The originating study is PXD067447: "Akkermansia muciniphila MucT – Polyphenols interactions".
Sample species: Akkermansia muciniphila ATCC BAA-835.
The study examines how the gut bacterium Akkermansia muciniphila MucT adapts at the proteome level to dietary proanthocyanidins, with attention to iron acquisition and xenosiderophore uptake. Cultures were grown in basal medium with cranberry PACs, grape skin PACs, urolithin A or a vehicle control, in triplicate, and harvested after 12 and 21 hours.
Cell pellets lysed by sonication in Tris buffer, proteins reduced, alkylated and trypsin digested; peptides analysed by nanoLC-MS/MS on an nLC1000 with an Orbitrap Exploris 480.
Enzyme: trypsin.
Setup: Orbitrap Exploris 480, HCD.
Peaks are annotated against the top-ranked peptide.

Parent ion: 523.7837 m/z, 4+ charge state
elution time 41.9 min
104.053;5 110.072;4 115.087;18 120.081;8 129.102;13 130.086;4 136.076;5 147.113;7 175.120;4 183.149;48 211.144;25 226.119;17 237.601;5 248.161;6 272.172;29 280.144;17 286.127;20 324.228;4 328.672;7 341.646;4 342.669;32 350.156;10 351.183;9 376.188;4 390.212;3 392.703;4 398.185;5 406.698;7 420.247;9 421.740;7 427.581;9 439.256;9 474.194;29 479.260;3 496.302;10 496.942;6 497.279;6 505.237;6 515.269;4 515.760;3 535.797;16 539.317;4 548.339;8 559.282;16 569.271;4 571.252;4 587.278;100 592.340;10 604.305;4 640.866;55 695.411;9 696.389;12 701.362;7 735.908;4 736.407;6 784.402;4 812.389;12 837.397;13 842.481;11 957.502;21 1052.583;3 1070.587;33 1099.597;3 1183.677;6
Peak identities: 147.113 -> y1 | 248.161 -> y2 | 420.247 -> y4 | 548.339 -> y5 | 695.411 -> y6 | 842.481 -> y7 | 421.740 -> y7++ | 957.502 -> y8 | 479.260 -> y8++ | 1070.587 -> y9 | 535.797 -> y9++ | 1183.677 -> y10 | 592.340 -> y10++ | 640.866 -> y11++ | 427.581 -> y11+++ | 474.194 -> b4 | 237.601 -> b4++ | 587.278 -> b5 | 342.669 -> b6++ | 812.389 -> b7 | 406.698 -> b7++ | 129.102 -> y1-H2O | 130.086 -> y1-NH3 | 1052.583 -> y9-H2O | 569.271 -> b5-H2O | 398.185 -> b7-NH3++ | 559.282 -> a5 | 183.149 -> LP-CO internal | 211.144 -> LP internal | 226.119 -> PQ internal | 324.228 -> PIL internal | 376.188 -> LDF internal | 439.256 -> PILD internal | 120.081 -> immonium F
Proposed peptide: SDRDLPQPILDFFKTATK, probability 99%
Mods: none; Elemental formula: C95H150N24O29; Monoisotopic mass: 2091.1001 Da; Precursor error: +2.7 ppm; Matched intensity: 70%; Cleavages seen: 13 of 17; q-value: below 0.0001; From protein: Citrate synthase (Amuc_1572, B2ULK6); Precursor neutral mass: 2091.106 Da